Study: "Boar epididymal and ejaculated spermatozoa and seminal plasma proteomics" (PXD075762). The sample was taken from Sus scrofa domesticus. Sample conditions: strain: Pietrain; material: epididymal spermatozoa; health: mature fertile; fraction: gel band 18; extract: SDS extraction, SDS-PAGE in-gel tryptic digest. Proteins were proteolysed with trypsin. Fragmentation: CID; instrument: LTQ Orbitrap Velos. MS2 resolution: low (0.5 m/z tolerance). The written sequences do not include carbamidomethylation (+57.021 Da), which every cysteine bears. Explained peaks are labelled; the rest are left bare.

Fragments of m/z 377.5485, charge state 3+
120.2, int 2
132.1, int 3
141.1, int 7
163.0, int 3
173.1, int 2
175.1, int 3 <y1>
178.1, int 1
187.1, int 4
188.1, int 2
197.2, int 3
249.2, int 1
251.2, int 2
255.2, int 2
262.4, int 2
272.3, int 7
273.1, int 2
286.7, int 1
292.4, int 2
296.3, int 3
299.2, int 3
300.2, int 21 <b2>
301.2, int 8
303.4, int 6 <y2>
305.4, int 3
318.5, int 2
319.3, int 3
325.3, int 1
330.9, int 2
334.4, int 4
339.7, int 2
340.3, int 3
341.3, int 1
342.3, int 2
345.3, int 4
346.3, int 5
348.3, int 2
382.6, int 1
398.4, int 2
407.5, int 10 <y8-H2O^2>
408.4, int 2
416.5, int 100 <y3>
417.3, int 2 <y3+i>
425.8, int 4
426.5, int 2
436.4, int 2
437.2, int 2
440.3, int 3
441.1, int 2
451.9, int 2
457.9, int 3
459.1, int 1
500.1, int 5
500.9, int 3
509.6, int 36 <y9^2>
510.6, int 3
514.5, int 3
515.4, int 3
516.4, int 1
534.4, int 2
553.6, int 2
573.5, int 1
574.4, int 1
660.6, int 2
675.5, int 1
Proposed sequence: LWDGSGVIKR (prob. 99%)
PTMs: none | Molecular formula: C51H83N15O14 | Calculated monoisotopic mass: 1129.6244 Da | Error: -0.6 ppm | Share of listed intensity explained: 54% | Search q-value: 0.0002 | Source protein: Amine oxidase (IL4I1, A0A8D0TQD1) | Organism: Sus scrofa | Measured neutral mass: 1129.624 Da | Order not fixed by the main ion series: D3-V7